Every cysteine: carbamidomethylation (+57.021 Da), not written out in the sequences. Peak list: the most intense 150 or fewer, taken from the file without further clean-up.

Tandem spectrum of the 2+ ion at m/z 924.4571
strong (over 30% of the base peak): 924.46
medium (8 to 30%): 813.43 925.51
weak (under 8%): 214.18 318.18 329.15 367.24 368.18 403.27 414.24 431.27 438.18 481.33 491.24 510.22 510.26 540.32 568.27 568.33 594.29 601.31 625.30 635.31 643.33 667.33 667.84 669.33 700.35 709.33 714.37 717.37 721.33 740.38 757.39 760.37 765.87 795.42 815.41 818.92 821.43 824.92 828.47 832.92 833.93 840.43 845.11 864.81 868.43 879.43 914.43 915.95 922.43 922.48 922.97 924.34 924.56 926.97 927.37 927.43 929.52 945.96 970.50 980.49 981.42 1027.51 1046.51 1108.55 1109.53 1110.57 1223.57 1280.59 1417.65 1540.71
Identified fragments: 318.18 b3; 329.15 y2; 431.27 b4; 568.33 b5; 601.31 b11-17^2+; 667.33 b12^2+; 709.33 y12^2+; 740.38 b7; 760.37 b14^2+; 765.87 y13^2+; 815.41 y14^2+; 824.92 b15-18^2+; 833.93 b15^2+; 868.43 b8; 915.95 p-17^2+; 924.46 p^2+; 980.49 y8; 1108.55 y9; 1223.57 y10; 1280.59 y11; 1417.65 y12
Putative IDs:
  FAVIHGDQPRPDVSFY (very high)
Modifications: none | Error: -0.3 ppm | Neutral mass: 1846.900 Da | Order not fixed by the main ion series: F1-A2, P9-D12, V13-S14

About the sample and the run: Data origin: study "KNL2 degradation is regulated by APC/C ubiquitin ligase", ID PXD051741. Sample organism: Arabidopsis thaliana. Cleaved with trypsin. For these measurements the instrument was maXis.